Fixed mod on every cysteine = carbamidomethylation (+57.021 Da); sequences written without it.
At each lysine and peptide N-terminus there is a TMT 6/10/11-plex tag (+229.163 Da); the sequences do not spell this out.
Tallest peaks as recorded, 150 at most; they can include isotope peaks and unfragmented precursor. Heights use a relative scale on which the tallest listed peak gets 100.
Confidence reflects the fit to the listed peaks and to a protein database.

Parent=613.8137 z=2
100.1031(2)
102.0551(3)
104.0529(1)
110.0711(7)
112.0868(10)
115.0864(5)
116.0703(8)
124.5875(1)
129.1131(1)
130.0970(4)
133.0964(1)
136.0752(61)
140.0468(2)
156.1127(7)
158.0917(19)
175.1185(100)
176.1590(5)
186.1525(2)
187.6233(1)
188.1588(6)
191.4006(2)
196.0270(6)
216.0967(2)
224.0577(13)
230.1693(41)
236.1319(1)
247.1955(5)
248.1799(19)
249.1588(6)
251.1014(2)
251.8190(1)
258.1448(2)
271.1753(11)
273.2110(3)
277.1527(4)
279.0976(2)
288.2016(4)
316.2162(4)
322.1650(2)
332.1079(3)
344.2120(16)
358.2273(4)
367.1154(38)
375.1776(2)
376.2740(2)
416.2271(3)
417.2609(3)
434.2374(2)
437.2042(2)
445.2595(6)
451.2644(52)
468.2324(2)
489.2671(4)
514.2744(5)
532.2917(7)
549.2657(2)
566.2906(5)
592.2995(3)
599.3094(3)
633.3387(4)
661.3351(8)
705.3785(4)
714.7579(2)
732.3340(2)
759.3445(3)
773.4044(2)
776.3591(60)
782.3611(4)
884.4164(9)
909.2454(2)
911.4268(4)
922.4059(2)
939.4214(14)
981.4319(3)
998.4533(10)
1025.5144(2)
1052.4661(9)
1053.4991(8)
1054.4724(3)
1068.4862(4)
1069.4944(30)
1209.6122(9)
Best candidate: NTSEDYLR
Estimated confidence: 99%
Molecular formula: C49[13C]4H84N13[15N]O19; Precursor error: -1.1 ppm; Backbone bonds with an ion: 7 of 7; From protein: Tight junction protein ZO-1 (NEMVEDRAFT_v1g242549, A7S398); Protein positions: 20-27; Neutral mass: 1225.613 Da
Fragment matches:
* 175.1185 = y1
* 288.2016 = y2
* 451.2644 = y3
* 566.2906 = y4
* 782.3611 = y6
* 344.2120 = b1
* 445.2595 = b2
* 532.2917 = b3
* 661.3351 = b4
* 776.3591 = b5
* 939.4214 = b6
* 158.0917 = y1-NH3
* 271.1753 = y2-NH3
* 434.2374 = y3-NH3
* 549.2657 = y4-NH3
* 316.2162 = a1
* 417.2609 = a2
* 633.3387 = a4
* 911.4268 = a6
* 249.1588 = int(YL-CO)
* 251.1014 = int(DY-CO)
* 277.1527 = int(YL)
* 279.0976 = int(DY)
* 332.1079 = int(SED)
* 102.0551 = immonium E
* 112.0868 = immonium R-NH3
* 129.1131 = immonium R
* 136.0752 = immonium Y
* 230.1693 = tag ion

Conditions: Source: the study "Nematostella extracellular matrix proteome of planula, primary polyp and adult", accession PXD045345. Material from Nematostella vectensis was analysed. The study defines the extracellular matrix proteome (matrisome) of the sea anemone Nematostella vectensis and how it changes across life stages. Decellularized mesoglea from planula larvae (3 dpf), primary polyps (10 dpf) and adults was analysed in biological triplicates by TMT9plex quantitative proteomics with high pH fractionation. The sample: material: decellularized mesoglea (extracellular matrix). The proteins underwent trypsin digestion. Acquisition was done on Q Exactive.